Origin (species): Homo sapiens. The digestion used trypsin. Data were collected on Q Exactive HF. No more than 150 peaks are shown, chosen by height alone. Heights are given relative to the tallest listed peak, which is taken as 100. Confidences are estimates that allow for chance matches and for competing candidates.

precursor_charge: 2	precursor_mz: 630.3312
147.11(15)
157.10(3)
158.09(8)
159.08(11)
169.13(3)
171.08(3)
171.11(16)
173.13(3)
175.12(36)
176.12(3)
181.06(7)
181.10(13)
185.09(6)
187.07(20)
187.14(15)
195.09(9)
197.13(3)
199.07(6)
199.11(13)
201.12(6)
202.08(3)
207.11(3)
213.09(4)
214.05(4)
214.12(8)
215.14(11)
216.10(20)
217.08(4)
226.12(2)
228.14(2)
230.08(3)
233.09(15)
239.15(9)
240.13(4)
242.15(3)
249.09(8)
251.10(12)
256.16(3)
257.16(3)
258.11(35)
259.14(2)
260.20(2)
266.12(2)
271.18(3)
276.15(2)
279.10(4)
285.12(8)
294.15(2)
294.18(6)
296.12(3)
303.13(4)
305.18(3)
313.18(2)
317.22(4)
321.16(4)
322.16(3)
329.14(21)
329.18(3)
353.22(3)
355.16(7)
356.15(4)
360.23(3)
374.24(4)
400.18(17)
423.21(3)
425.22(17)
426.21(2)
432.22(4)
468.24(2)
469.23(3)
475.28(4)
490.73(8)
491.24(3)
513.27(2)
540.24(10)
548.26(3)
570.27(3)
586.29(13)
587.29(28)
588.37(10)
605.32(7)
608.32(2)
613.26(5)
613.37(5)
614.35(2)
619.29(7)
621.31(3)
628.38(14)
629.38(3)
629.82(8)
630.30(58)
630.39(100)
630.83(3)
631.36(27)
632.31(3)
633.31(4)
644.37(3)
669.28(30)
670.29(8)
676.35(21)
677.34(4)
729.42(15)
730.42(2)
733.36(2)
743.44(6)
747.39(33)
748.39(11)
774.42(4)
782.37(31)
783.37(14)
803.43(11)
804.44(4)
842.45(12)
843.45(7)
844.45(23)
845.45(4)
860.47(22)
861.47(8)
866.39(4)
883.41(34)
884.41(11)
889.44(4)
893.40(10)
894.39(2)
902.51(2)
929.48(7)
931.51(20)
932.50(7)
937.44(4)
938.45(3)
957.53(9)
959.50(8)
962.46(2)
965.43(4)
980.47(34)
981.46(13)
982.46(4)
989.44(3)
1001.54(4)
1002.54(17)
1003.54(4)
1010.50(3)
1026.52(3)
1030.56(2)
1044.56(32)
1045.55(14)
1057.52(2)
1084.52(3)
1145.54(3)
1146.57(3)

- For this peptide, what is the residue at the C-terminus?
  The residue is lysine (K).

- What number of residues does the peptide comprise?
  Length: 13 residues.

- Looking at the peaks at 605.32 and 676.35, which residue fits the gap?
  Gap of 71.03 observed, consistent with residue mass 71.04 for alanine (A).

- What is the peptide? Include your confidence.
  DAAAALAAMNGRK
Certainty: 99%

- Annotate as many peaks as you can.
  147.11 y1+; 159.08 a2+; 187.07 b2+; 214.12 internal-AAA; 256.16 internal-AAL; 258.11 b3+; 329.14 b4+; 360.23 y3+; 400.18 b5+; 513.27 b6+; 605.32 y5+; 621.31 p-H2O++; 676.35 y6+; 747.39 y7+; 748.39 y7+ isotope; 860.47 y8+; 931.51 y9+; 1002.54 y10+; 1003.54 y10+ isotope

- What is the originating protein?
  Nucleolysin TIAR (TIAL1, Q01085), residues 60 to 72.